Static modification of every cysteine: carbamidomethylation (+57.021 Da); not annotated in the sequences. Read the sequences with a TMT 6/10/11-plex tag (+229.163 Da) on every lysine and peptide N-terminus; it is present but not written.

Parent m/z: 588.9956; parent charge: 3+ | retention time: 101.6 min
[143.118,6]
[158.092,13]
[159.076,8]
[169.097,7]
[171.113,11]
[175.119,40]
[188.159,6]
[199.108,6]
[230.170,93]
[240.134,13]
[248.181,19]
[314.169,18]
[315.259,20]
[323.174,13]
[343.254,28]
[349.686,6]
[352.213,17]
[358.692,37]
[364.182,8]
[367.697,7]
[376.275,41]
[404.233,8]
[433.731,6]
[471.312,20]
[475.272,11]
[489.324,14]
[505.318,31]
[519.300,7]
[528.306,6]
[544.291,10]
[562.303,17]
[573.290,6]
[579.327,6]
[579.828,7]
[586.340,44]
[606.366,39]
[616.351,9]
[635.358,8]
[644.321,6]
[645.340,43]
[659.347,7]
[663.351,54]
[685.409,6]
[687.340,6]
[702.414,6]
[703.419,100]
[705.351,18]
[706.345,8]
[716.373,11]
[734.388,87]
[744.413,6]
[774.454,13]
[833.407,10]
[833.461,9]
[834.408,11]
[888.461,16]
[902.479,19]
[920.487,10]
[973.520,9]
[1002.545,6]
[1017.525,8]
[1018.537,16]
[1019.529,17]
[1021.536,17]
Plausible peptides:
1. SSASTAVSAAPTEK: 99%
Mass error: -1.2 ppm; Explained intensity: 58%; Bonds covered: 12 of 13; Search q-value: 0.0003; From protein: Glucocorticoid receptor (NR3C1, P04150); Organism: Homo sapiens; Order not fixed by the main ion series: S1-S2
Fragment matches:
376.28 y1 +K
505.32 y2 +E
606.37 y3 +T
703.42 y4 +P
352.21 y4²⁺
774.45 y5 +A
404.23 b2 +SS
475.27 b3 +A
562.30 b4 +S
663.35 b5 +T
734.39 b6 +A
833.46 b7 +V
920.49 b8 +S
685.41 y4-H2O
544.29 b4-H2O
645.34 b5-H2O
716.37 b6-H2O
902.48 b8-H2O
973.52 b9-H2O
635.36 a5
143.12 internal AV-CO
159.08 internal SA
169.10 internal AP
171.11 internal AV
199.11 internal PT
240.13 internal AAP
230.17 tag ion

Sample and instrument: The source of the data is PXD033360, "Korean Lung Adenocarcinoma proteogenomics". The specimen is from Homo sapiens. Proteolysis: trypsin. Instrument and fragmentation method: Q Exactive, HCD.